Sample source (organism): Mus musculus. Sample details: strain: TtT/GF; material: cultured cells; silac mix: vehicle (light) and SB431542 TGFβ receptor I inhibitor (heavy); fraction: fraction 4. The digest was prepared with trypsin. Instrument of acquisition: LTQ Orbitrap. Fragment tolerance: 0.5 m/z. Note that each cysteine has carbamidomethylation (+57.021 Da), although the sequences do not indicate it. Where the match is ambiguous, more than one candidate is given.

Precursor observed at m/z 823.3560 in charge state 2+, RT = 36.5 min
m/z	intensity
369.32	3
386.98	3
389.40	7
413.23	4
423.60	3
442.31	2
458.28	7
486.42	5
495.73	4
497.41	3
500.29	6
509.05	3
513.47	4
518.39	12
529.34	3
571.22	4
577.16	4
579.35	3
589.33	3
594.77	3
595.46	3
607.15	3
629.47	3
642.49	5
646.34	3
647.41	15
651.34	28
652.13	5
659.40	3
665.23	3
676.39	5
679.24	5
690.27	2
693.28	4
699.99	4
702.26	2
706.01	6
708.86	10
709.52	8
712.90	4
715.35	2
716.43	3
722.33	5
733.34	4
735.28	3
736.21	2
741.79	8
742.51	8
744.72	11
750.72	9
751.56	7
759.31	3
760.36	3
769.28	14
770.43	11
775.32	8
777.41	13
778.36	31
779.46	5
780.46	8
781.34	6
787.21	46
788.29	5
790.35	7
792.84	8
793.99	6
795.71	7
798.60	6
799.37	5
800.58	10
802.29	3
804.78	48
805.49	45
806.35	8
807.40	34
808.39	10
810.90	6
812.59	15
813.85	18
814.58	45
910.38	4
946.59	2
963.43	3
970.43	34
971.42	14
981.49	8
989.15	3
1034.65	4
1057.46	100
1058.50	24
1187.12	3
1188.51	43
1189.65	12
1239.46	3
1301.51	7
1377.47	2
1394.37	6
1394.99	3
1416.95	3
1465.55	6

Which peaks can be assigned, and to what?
{"y3": 389.40, "y4": 518.39, "y5": 647.41, "y6": 807.40, "y7": 970.43, "y8": 1057.46, "y9": 1188.51, "y10": 1301.51, "y10 2+": 651.34, "y11 2+": 708.86, "y12 2+": 744.72, "b5": 458.28, "b6": 589.33, "b7": 676.39, "b13": 1465.55, "y4-H2O": 500.29, "y6-NH3": 790.35, "b6-H2O": 571.22, "b9-H2O": 981.49, "b11-H2O": 1239.46, "parent-H2O 2+": 814.58, "y6 isotope": 808.39, "y7 isotope": 971.42, "y8 isotope": 1058.50, "y9 isotope": 1189.65}

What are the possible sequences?
ASADLMSYCEEHAR(+6), probability 0.99

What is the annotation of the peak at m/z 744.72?
What appears at m/z 744.72 is y12 2+, namely the last 12 residues (ADLMSYCEEHAR), charge 2+.

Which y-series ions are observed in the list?
y3, y4, y5, y6, y7, y8, y9, y10, y11 and y12.

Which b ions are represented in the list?
b5, b6, b7 and b13.

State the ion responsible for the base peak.
m/z: 1057.46 | Ion: y8 | Description: the last 8 residues (SYCEEHAR), charge 1+